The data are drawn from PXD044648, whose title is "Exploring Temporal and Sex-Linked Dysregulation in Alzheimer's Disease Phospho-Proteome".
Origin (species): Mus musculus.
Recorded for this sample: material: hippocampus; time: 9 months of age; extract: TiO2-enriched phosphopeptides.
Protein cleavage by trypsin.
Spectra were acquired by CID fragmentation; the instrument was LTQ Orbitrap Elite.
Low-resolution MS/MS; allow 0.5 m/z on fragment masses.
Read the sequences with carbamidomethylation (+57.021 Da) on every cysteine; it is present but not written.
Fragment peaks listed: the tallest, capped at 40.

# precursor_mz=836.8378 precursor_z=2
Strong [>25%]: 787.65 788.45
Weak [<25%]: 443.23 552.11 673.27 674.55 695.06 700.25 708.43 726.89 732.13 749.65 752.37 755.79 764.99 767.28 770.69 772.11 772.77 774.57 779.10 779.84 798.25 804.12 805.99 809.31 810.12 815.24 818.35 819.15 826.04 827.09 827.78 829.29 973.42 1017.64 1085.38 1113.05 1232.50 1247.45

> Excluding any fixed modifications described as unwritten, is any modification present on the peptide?
Yes, it has phosphorylation on T11.

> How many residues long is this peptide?
15 residues long.

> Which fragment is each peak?
443.23 is b5 | 673.27 is b7 | 695.06 is y13-H3PO4++ | 700.25 is y5 | 708.43 is y12++ | 787.65 is precursor-H3PO4++ | 798.25 is y6-NH3 | 815.24 is y6 | 827.78 is precursor-H2O++ | 973.42 is b10 | 1017.64 is y9-H3PO4

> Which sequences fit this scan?
- SVAGKDDNADT[Phospho]DQEK (0.99)

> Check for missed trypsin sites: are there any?
The chain stayed uncut after K5, which makes 1.